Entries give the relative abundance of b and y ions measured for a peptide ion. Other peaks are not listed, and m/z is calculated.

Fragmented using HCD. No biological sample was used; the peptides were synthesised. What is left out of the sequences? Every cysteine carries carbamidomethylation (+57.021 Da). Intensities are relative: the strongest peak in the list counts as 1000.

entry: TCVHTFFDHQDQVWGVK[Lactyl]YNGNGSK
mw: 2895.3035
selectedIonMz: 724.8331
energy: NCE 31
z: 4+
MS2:
739.34 [1000] y7
576.27 [831] y6
939.45 [652] y8
470.23 [373] y8 2+
462.23 [334] y5
1095.54 [256] y10
147.11 [220] y1
291.17 [210] y3
641.31 [126] y11 2+
1038.52 [117] y9
601.26 [105] b14 3+
929.90 [86] b15 2+
405.21 [74] y4
774.35 [72] b18 3+
1273.54 [50] b10
690.85 [42] y12 2+
1145.48 [41] b9
234.14 [38] y2
637.27 [36] b10 2+
812.37 [32] b19 3+
370.17 [27] y7 2+
361.15 [23] b3
519.76 [14] y9 2+
1380.69 [13] y12

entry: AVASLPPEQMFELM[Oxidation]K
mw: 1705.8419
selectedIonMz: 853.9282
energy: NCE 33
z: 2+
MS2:
1265.59 [1000] y10
633.30 [658] y10 2+
171.11 [606] b2
242.15 [341] b3
329.18 [289] b4
147.11 [226] y1
1168.54 [179] y9
814.38 [110] y6
584.77 [99] y9 2+
407.23 [95] y3
294.15 [92] y2
536.27 [66] y4
683.34 [57] y5
1071.48 [53] y8
942.44 [32] y7
442.27 [32] b5

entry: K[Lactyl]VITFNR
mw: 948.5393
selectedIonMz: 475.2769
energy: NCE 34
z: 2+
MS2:
650.36 [1000] y5
537.28 [342] y4
749.43 [256] y6
175.12 [231] y1
300.19 [130] b2
436.23 [78] y3
289.16 [23] y2
413.28 [22] b3
514.32 [3] b4

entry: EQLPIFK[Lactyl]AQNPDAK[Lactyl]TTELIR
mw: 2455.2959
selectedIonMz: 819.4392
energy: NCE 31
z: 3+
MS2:
1215.66 [1000] y10
258.11 [907] b2
732.43 [778] y6
608.33 [679] y10 2+
1003.58 [444] y8
631.38 [409] y5
175.12 [356] y1
1329.70 [330] y11
371.19 [249] b3
932.54 [207] y7
401.29 [174] y3
530.33 [163] y4
1118.61 [150] y9
928.51 [138] b7
288.20 [118] y2
728.40 [93] b6
665.35 [93] y11 2+
500.28 [68] b8 2+
464.76 [66] b7 2+
1127.61 [59] b9
1528.80 [51] y13
581.33 [48] b5
564.31 [40] b9 2+
1457.76 [39] y12
1241.65 [36] b10
999.55 [34] b8
963.99 [27] b16 2+